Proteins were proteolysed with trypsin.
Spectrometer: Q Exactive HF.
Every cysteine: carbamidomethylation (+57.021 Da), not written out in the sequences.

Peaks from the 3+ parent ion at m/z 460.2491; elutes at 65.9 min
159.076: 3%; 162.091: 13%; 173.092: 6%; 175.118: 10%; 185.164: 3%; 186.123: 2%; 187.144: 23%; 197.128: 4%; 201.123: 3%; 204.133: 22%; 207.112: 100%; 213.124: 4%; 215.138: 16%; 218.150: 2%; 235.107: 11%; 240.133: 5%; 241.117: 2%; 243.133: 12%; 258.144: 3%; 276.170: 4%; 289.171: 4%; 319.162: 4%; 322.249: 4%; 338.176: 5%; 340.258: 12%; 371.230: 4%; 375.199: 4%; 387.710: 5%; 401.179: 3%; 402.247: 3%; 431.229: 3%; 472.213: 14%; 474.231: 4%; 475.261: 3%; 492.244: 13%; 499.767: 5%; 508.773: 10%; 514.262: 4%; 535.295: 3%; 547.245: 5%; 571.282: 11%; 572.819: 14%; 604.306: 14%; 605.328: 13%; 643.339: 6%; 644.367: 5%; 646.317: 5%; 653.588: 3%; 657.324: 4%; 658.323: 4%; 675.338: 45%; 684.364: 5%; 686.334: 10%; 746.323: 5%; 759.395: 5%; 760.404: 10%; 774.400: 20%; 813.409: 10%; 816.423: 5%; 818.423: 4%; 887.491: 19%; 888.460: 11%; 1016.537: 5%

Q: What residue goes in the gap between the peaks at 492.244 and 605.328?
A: Gap of 113.084 observed, consistent with residue mass 113.084 for leucine or isoleucine (L/I).

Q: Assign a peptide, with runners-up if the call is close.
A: SFKELVAERN[Deamidated]GK
Est. probability: 99%
Other candidates: none in contention

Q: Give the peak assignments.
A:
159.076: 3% n/a; 162.091: 13% n/a; 173.092: 6% n/a; 175.118: 10% n/a; 185.164: 3% n/a; 186.123: 2% y2-H2O; 187.144: 23% n/a; 197.128: 4% n/a; 201.123: 3% n/a; 204.133: 22% y2; 207.112: 100% a2; 213.124: 4% n/a; 215.138: 16% int. EL-CO; 218.150: 2% n/a; 235.107: 11% b2; 240.133: 5% int. KE-H2O; 241.117: 2% n/a; 243.133: 12% int. EL; 258.144: 3% int. KE; 276.170: 4% int. FK; 289.171: 4% n/a; 319.162: 4% y3; 322.249: 4% n/a; 338.176: 5% y6++; 340.258: 12% n/a; 371.230: 4% int. KEL; 375.199: 4% n/a; 387.710: 5% y7++; 401.179: 3% int. ERN[Deamidated]; 402.247: 3% n/a; 431.229: 3% n/a; 472.213: 14% int. AERN[Deamidated]; 474.231: 4% b4-H2O; 475.261: 3% y4; 492.244: 13% b4; 499.767: 5% y9-H2O++; 508.773: 10% y9++; 514.262: 4% n/a; 535.295: 3% n/a; 547.245: 5% n/a; 571.282: 11% n/a; 572.819: 14% y10++; 604.306: 14% y5; 605.328: 13% b5; 643.339: 6% n/a; 644.367: 5% n/a; 646.317: 5% n/a; 653.588: 3% n/a; 657.324: 4% y6-H2O; 658.323: 4% y6-NH3; 675.338: 45% y6; 684.364: 5% n/a; 686.334: 10% n/a; 746.323: 5% n/a; 759.395: 5% n/a; 760.404: 10% n/a; 774.400: 20% y7; 813.409: 10% n/a; 816.423: 5% n/a; 818.423: 4% n/a; 887.491: 19% y8; 888.460: 11% n/a; 1016.537: 5% y9

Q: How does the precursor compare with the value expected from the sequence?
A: Calculation gives m/z 460.2490, hence an error of +0.2 ppm.

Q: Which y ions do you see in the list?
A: y2, y3, y4, y5, y6, y7, y8, y9 and y10.